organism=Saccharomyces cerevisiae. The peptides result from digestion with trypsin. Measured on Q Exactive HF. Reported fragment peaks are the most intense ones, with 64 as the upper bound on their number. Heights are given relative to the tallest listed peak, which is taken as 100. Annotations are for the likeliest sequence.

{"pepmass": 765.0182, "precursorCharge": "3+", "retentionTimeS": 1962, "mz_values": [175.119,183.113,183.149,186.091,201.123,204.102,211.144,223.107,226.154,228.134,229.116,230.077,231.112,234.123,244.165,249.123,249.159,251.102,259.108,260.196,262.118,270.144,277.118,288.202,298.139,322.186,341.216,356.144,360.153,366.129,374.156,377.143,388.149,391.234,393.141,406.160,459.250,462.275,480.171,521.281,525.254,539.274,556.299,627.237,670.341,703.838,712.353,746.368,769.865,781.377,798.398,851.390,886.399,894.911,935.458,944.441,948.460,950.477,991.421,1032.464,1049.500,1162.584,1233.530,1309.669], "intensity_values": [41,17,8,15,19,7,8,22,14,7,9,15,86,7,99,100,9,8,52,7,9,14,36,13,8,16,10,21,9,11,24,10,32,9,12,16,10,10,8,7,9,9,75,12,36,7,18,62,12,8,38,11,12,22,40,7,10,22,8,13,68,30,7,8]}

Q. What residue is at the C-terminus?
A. It is arginine (R).

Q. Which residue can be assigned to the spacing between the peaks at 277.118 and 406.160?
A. Taking the difference yields 129.042, in agreement with glutamate (E), residue mass 129.043.

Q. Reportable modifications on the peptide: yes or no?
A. The answer is no.

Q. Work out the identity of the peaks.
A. 175.119: y1 +R, 322.186: y2 +F, 459.250: y3 +H, 556.299: y4 +P, 670.341: y5 +N, 798.398: y6 +Q, 935.458: y7 +H, 1049.500: y8 +N, 525.254: y8^2, 1162.584: y9 +I, 712.353: y11^2 +NF, 769.865: y12^2 +D, 851.390: y13^2 +Y, 894.911: y14^2 +S, 944.441: y15^2 +V, 277.118: b2 +EF, 406.160: b3 +E, 539.274: y4-17, 781.377: y6-17, 1032.464: y8-17, 703.838: y11-17^2, 886.399: y14-17^2, 259.108: b2-18, 388.149: b3-18, 249.123: a2, 201.123: int EV-28, 223.107: int SY-28, 228.134: int IN, 229.116: int EV, 230.077: int DN, 234.123: int NF-28, 251.102: int SY, 262.118: int NF, 366.129: int SYD, 377.143: int DNF, 393.141: int YDN, 480.171: int SYDN

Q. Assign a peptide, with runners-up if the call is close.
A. EFEVSYDNFINHQNPHFR - confident

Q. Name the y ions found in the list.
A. y1, y2, y3, y4, y5, y6, y7, y8, y9, y11, y12, y13, y14 and y15.

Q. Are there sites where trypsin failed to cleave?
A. Missed sites: 0.

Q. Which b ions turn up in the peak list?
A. b2 and b3.